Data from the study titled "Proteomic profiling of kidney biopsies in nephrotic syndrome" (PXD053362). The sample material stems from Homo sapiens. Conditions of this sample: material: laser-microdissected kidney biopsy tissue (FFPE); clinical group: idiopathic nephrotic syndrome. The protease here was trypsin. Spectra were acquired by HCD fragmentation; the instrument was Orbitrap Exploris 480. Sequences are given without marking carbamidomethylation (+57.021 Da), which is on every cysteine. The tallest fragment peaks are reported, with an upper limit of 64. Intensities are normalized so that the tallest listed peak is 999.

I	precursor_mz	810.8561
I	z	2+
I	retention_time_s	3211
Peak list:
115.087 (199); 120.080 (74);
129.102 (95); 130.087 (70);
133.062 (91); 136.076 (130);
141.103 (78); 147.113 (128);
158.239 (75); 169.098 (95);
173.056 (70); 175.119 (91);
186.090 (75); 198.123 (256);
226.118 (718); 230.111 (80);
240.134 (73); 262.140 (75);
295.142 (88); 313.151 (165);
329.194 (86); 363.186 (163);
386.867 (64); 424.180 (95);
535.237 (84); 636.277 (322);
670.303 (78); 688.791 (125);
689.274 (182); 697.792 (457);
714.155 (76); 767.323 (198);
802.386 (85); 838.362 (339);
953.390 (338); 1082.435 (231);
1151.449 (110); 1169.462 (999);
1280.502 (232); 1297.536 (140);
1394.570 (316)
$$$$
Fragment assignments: {"147.113": "y1 +K", "262.140": "y2 +D", "363.186": "y3 +T", "535.237": "y5 +GD", "636.277": "y6 +T", "767.323": "y7 +M", "838.362": "y8 +A", "953.390": "y9 +D", "1082.435": "y10 +E", "1169.462": "y11 +S", "1394.570": "y13 +PQ", "697.792": "y13^2", "129.102": "y1-H2O", "130.087": "y1-NH3", "1151.449": "y11-H2O", "1280.502": "y12-NH3", "688.791": "y13-H2O^2", "689.274": "y13-NH3^2", "173.056": "internal-GD", "198.123": "internal-PQ-CO", "226.118": "internal-PQ", "295.142": "internal-PQS-H2O", "313.151": "internal-PQS"}
Possible identities:
1) (ac)-ALPQSEDAMTGDTDK | 99%
Mass error: -0.5 ppm; Share of listed intensity explained: 77%; Backbone bonds with an ion: 11 of 14; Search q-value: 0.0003; Organism: Homo sapiens; Residues the ladder does not order: A1-L2, P3-Q4, G11-D12